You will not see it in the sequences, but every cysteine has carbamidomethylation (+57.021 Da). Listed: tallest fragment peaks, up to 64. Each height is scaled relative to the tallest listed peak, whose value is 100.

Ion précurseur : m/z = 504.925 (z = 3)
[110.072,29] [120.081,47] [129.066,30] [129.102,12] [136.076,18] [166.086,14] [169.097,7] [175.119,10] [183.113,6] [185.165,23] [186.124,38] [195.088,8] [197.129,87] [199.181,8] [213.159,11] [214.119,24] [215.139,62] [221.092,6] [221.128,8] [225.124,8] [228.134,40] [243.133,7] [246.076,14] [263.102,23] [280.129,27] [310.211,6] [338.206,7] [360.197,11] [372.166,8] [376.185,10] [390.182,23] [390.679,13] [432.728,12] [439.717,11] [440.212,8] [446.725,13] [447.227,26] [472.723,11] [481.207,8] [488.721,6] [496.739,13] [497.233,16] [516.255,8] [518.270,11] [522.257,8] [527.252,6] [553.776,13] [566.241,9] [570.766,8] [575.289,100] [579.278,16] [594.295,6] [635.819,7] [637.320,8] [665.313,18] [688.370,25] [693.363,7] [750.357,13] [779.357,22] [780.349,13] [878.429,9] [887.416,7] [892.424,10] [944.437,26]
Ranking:
- EIINVGHSFHVNF, high
Bonds covered: 9 of 12 | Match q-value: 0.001 | Protein: Carbonic anhydrase 1 (CA1, P00915) | Protein positions: 59-71 | Peptide ends: one end was not made by the enzyme
Fragment annotation: 110.072 is H immonium; 120.081 is F immonium; 166.086 is y1; 215.139 is a2; 225.124 is b2-H2O; 243.133 is b2; 263.102 is y2-NH3; 280.129 is y2; 338.206 is b3-H2O; 372.166 is internal HSF; 472.723 is y8²⁺; 516.255 is y4; 522.257 is y9²⁺; 570.766 is y10-NH3²⁺; 579.278 is y10²⁺; 635.819 is y11²⁺; 750.357 is y6; 887.416 is y7; 944.437 is y8

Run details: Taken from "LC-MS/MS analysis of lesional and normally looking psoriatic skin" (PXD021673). This one is from Homo sapiens. Sample conditions: material: healthy skin; clinical group: healthy volunteer. The protease here was trypsin. The spectra come from Q Exactive, and fragmentation was by HCD.